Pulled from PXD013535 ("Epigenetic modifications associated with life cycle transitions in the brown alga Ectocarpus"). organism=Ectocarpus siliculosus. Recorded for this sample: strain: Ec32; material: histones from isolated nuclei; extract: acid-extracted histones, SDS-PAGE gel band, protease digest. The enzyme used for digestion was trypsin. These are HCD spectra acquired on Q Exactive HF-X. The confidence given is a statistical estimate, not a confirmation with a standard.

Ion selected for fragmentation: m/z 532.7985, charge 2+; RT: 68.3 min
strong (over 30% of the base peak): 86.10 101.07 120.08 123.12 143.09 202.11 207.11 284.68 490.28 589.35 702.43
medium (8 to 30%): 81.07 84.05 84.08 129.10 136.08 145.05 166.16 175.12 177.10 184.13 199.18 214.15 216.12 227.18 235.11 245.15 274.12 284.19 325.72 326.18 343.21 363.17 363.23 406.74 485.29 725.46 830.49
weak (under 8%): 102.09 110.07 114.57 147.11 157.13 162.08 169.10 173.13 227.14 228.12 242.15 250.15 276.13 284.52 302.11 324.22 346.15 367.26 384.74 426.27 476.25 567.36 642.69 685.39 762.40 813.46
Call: SFQLVFPAR
How sure: confident
Chemical formula: C51H77N13O12 | Share of listed intensity explained: 43% | Bond coverage: 6 of 8 | Protein match: Uncharacterized protein (Esi_0026_0084, D8LJL2) | Observed mass: 1063.582 Da
Fragment matches: 175.12: y1 +R, 343.21: y3 +PA, 490.28: y4 +F, 589.35: y5 +V, 702.43: y6 +L, 830.49: y7 +Q, 235.11: b2 +SF, 363.17: b3 +Q, 476.25: b4 +L, 326.18: y3-NH3, 813.46: y7-NH3, 207.11: a2, 84.05: imm. Q-NH3, 86.10: imm. L/I, 101.07: imm. Q, 120.08: imm. F